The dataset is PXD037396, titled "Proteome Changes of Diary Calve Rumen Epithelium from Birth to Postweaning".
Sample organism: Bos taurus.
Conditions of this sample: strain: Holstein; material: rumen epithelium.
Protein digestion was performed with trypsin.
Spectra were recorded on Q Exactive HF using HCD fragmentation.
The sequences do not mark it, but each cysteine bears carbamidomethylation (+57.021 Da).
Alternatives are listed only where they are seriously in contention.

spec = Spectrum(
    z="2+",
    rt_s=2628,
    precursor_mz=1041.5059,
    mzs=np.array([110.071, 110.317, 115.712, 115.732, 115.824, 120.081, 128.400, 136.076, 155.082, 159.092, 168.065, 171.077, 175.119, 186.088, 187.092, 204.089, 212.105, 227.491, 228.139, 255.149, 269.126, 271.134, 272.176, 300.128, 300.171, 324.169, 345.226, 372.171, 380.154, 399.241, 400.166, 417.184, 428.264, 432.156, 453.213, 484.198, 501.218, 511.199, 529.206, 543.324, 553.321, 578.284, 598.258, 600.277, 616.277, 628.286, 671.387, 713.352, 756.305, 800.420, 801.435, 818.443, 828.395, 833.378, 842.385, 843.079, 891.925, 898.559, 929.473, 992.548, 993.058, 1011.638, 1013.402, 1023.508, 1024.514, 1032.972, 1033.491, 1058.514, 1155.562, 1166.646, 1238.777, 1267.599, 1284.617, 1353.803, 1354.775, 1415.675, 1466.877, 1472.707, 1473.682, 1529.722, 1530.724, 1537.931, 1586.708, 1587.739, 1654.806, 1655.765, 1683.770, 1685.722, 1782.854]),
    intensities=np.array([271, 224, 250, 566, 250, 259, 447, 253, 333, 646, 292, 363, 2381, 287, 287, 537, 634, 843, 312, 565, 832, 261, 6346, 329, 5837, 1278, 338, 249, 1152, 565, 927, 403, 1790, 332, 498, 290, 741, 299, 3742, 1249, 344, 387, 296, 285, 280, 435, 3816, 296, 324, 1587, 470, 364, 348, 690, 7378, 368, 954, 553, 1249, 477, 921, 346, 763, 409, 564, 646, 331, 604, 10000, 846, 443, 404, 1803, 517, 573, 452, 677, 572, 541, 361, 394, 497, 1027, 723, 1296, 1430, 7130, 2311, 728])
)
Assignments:
175.119  y1 +R
345.226  y3 +AV
671.387  y7
800.420  y8 +E
929.473  y9 +E
1058.514  y10 +E
1155.562  y11 +P
578.284  y11 2+
1284.617  y12 +E
1415.675  y13 +M
1586.708  y16 +GGG
1683.770  y17 +P
842.385  y17 2+
1782.854  y18 +V
891.925  y18 2+
300.171  b2 +WI
399.241  b3 +V
553.321  b5 +PG
1267.599  y12-NH3
833.378  y17-H2O 2+
272.176  a2
1032.972  parent-NH3 2+
155.082  internal PG
212.105  internal PGG
269.126  internal PGGG
400.166  internal PGGGM
529.206  internal PGGGME
159.092  immonium W
Candidate: WIVPGGGMEPEEEPGTAAVR, confident
Modified residues: none
Elemental formula: C91H140N24O30S
Theoretical neutral mass: 2080.9888 Da
Precursor error: +4.1 ppm
Intensity explained: 65%
Backbone bonds with an ion: 13 of 19
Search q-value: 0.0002
From protein: Diphosphoinositol polyphosphate phosphohydrolase 1 (NUDT3, A2VE79)
Neutral mass: 2080.997 Da
Order not fixed by the main ion series: W1-I2, P14-A17, A18-V19